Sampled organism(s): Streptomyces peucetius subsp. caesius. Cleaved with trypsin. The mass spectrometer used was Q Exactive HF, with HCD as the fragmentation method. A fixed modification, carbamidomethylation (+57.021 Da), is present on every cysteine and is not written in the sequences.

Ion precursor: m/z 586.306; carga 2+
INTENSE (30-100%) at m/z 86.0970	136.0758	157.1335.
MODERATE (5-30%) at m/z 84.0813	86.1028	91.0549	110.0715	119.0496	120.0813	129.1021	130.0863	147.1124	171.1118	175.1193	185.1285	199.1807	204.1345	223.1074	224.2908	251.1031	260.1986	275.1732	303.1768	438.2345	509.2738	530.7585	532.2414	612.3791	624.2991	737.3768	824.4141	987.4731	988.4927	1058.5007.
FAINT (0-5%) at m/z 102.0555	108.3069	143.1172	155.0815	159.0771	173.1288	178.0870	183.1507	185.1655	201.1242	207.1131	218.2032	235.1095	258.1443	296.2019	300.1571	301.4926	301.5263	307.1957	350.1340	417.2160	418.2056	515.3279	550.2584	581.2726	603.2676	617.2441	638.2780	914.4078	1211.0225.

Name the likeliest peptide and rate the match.
LAYSLDAYAGK [0.99]

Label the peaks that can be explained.
86.0970 -> L/I immonium; 136.0758 -> Y immonium; 157.1335 -> a2; 824.4141 -> y8; 185.1285 -> b2; 129.1021 -> y1-H2O; 275.1732 -> y3; 737.3768 -> y7; 624.2991 -> y6; 84.0813 -> K-NH3 immonium; 147.1124 -> y1; 509.2738 -> y5; 987.4731 -> y9; 204.1345 -> y2; 130.0863 -> y1-NH3; 438.2345 -> y4; 251.1031 -> int(YS); 223.1074 -> int(YS-CO); 1058.5007 -> y10; 207.1131 -> int(AY-CO); 350.1340 -> int(DAY); 258.1443 -> y3-NH3; 201.1242 -> int(SL); 417.2160 -> b4-H2O; 300.1571 -> int(LDA); 173.1288 -> int(SL-CO); 235.1095 -> int(AY)

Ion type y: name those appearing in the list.
y1, y2, y3, y4, y5, y6, y7, y8, y9 and y10.

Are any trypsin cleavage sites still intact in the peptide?
No, none.

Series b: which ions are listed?
b2.